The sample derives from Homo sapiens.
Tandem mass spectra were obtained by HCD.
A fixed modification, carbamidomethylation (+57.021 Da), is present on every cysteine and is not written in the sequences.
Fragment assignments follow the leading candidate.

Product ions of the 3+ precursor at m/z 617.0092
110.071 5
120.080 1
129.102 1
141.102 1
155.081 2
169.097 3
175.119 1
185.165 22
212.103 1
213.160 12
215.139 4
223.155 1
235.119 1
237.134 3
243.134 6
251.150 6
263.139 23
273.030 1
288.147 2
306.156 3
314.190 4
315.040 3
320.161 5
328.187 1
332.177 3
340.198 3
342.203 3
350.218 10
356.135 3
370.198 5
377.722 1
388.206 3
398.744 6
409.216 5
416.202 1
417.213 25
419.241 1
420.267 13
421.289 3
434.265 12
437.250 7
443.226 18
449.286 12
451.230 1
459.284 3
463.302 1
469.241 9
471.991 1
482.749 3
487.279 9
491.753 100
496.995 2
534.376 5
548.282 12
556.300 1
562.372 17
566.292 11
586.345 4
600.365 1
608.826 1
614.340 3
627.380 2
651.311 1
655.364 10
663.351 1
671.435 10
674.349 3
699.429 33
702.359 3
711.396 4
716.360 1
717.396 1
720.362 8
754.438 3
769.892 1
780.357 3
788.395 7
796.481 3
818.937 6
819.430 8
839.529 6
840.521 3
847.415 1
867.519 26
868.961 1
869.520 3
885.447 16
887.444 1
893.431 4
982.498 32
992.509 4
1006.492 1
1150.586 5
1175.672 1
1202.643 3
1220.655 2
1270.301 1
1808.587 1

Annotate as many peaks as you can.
[(263.139, "y2 +PF"), (320.161, "y3 +G"), (417.213, "y4 +P"), (674.349, "y6 +KE"), (788.395, "y7 +N"), (885.447, "y8 +P"), (443.226, "y8^2"), (982.498, "y9 +P"), (491.753, "y9^2"), (1150.586, "y11 +PA"), (818.937, "y15^2"), (213.160, "b2 +IV"), (449.286, "b4 +VH"), (562.372, "b5 +L"), (699.429, "b6 +H"), (350.218, "b6^2"), (796.481, "b7 +P"), (398.744, "b7^2"), (867.519, "b8 +A"), (434.265, "b8^2"), (1175.672, "b11 +PPN"), (482.749, "y9-H2O^2"), (185.165, "a2"), (421.289, "a4"), (534.376, "a5"), (671.435, "a6"), (839.529, "a8"), (141.102, "PA-CO internal"), (155.081, "PG internal"), (169.097, "PA internal"), (212.103, "PN internal"), (223.155, "HL-CO internal"), (235.119, "HP internal"), (237.134, "VH internal"), (251.150, "HL internal"), (306.156, "HPA internal"), (340.198, "PNK internal"), (388.206, "HLH internal"), (419.241, "LHPA internal"), (437.250, "PPNK internal"), (469.241, "PNKE internal"), (487.279, "VHLH internal"), (566.292, "PPNKE internal"), (110.071, "imm H"), (120.080, "imm F")]

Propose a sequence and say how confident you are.
IVVHLHPAPPNKEPGPF
Chance of being right: 99%

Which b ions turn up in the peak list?
b2, b4, b5, b6, b7, b8 and b11.

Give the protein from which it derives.
Vacuolar protein-sorting-associated protein 36 (VPS36, Q86VN1), residues 82 to 98.

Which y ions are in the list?
y2, y3, y4, y6, y7, y8, y9, y11 and y15.

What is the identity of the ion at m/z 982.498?
m/z 982.498 represents y9, namely the last 9 residues (PPNKEPGPF), charge 1+.